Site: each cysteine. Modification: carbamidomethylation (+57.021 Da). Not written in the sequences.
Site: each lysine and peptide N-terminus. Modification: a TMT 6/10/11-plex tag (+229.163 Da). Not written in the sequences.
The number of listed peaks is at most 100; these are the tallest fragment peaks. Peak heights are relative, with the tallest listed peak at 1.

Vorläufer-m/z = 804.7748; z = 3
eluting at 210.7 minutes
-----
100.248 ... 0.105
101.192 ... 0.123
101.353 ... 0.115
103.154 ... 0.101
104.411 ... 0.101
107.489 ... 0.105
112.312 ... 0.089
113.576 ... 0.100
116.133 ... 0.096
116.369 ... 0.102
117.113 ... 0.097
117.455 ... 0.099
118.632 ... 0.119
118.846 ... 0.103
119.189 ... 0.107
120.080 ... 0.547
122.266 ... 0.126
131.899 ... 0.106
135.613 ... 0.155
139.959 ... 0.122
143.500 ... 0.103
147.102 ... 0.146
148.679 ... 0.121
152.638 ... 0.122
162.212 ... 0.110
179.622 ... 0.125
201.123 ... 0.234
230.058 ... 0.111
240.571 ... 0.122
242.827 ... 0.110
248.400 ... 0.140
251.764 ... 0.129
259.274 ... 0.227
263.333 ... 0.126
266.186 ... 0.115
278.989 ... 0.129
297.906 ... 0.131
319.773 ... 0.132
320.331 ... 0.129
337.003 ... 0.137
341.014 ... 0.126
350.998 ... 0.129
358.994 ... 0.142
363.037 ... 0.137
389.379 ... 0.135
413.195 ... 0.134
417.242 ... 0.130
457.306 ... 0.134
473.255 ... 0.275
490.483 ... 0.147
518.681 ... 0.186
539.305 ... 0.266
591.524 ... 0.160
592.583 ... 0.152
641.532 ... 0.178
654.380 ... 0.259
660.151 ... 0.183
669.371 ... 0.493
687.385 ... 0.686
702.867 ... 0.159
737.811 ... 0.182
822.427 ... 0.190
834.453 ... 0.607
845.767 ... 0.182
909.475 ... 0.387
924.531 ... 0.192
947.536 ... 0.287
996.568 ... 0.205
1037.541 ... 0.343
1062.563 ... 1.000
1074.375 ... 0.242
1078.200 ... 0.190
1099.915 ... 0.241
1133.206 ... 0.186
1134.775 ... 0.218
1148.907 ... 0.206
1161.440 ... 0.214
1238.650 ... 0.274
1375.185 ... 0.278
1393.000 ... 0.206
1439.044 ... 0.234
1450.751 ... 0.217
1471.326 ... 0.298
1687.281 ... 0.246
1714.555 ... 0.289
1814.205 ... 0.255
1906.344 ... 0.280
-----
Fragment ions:
120.080: F immonium
473.255: b2+
539.305: y4+
669.371: b4-H2O+
687.385: b4+
834.453: b5+
947.536: b6+
1037.541: y8+
1062.563: b7+
What it could be: {"NELTFLDLTVQQIEHLNR": 0.90}
Formula: C104[13C]4H175N28[15N]O33 | Theoretical neutral mass: 2411.3012 Da | Share of listed intensity explained: 26% | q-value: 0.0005 | Protein match: UTP--glucose-1-phosphate uridylyltransferase (MGAL_10B071031, A0A8B6ET33) | Protein's organism: Mytilus galloprovincialis | Order not shown by the fragments: N1-E2, L3-T4, L8-V10, Q11-E14, H15-R18

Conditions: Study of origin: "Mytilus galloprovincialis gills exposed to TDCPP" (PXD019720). Sample origin: Mytilus galloprovincialis. Recorded for this sample: run type: fraction series; material: gills; mixed conditions: control, solvent control (acetone) and TDCPP 10 µg/L at 7 and 28 days; extract: high pH reversed-phase peptide fraction; fraction: fraction 5. Enzyme used for proteolysis: trypsin. Run on LTQ Orbitrap Elite.